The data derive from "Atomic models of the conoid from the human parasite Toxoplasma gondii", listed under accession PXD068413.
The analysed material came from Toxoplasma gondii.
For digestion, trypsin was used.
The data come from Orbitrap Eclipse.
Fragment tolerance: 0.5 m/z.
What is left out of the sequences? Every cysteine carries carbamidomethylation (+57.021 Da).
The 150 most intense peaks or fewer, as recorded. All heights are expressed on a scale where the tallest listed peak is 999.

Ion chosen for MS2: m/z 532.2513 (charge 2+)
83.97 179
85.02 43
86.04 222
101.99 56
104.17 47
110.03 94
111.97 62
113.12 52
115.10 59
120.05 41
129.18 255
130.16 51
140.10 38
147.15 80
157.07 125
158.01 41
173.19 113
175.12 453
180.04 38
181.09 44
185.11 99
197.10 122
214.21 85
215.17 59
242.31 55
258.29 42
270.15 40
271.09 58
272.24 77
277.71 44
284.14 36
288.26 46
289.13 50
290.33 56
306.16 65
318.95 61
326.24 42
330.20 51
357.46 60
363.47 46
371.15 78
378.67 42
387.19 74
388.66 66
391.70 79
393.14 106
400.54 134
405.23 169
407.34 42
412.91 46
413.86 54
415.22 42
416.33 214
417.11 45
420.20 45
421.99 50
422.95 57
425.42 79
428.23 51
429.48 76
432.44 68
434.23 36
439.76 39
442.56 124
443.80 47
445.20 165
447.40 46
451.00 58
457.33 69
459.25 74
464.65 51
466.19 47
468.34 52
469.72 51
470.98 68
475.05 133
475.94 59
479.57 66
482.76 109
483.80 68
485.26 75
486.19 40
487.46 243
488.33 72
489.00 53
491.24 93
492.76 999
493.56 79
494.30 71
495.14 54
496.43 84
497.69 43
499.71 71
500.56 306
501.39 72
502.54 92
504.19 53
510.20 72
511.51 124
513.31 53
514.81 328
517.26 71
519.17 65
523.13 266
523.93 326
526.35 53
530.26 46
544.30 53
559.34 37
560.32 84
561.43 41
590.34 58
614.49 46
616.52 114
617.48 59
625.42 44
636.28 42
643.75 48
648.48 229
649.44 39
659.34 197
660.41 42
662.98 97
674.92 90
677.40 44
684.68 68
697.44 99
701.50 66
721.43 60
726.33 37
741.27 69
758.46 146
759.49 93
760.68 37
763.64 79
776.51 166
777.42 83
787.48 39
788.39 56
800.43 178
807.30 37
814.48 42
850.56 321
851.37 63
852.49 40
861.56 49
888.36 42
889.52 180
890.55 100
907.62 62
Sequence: GRSDNEVMR
Confidence: almost certain
PTMs: none
Precursor mass error: +0.4 ppm
Bonds covered: 5 of 8
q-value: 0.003
Protein: glutamate dehydrogenase (NADP(+)) (TGME49_293180, A0A125YZM4)
Protein positions: 262-270
Residues whose order the peaks leave open: G1-R2, S3-D4, N5-E6
Interpreted peaks: 104.17 imm M, 175.12 y1, 197.10 b2-NH3, 214.21 b2, 405.23 y3, 416.33 b4, 648.48 y5, 649.44 y5 isotope, 659.34 b6, 660.41 b6 isotope, 758.46 b7, 759.49 b7 isotope, 850.56 y7, 851.37 y7 isotope, 889.52 b8, 890.55 b8 isotope